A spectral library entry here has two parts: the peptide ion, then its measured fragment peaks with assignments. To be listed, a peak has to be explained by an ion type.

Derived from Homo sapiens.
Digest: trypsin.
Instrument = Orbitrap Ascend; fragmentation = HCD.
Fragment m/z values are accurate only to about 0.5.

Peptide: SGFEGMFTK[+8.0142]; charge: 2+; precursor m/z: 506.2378
120.06 999 immonium F
145.02 99 b_2
155.06 98 y_1
256.15 184 y_2
292.20 55 b_3
403.22 171 y_3 or b_4-H2O
534.31 450 y_4
535.29 84 y_4 isotope
573.34 80 y_5-H2O
591.36 481 y_5
702.39 175 y_6-H2O
720.40 440 y_6
867.49 110 y_7
924.52 129 y_8
How sure: secure

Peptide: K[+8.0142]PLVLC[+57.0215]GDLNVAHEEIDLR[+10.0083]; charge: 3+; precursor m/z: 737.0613
185.14 445 y_1
234.05 719 b_2
298.21 999 y_2
329.26 127 b_3-H2O
446.25 282 b_4 or b_8++
461.26 230 y_7++
526.40 192 y_4
559.46 179 b_5
731.09 430 parent-H2O+++
746.13 147 y_13++
784.50 327 y_6
826.00 396 y_14++
882.58 453 y_15++
921.55 421 y_7
932.06 246 y_16++
956.63 598 b_17++
992.55 407 y_8
993.57 162 y_8 isotope
1037.14 194 y_18++
1118.53 188 b_10
1288.70 170 b_12
How sure: secure

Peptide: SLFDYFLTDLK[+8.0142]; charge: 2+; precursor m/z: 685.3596
136.06 160 immonium Y
155.12 83 y_1
173.09 999 a_2
201.07 240 b_2
251.15 42 y_2-NH3
268.19 189 y_2
330.15 63 b_3-H2O
348.12 46 b_3
383.19 151 y_3
463.28 43 b_4
466.27 44 y_4-H2O
484.21 260 y_4
485.16 36 y_4 isotope
597.40 281 y_5
626.31 33 b_5
744.48 399 y_6
745.30 32 y_6 isotope
755.29 44 b_6-H2O
868.45 29 b_7-H2O
907.52 375 y_7
1004.54 34 y_8-H2O
1022.57 484 y_8
1169.63 723 y_9
How sure: secure

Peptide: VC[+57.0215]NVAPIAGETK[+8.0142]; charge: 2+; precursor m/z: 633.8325
155.03 60 y_1
232.16 67 a_2
243.01 81 b_2-NH3
256.15 107 y_2
260.08 463 b_2
346.15 63 a_3
362.20 98 y_7++
374.09 419 b_3
375.10 56 b_3 isotope
442.21 166 y_4
445.14 216 a_4
473.16 97 b_4
513.30 249 y_5
705.37 156 y_7-H2O
723.43 999 y_7
776.43 50 y_8-H2O
794.50 776 y_8
795.39 116 y_8 isotope
893.49 240 y_9
990.53 69 y_10-NH3
1007.62 587 y_10
How sure: secure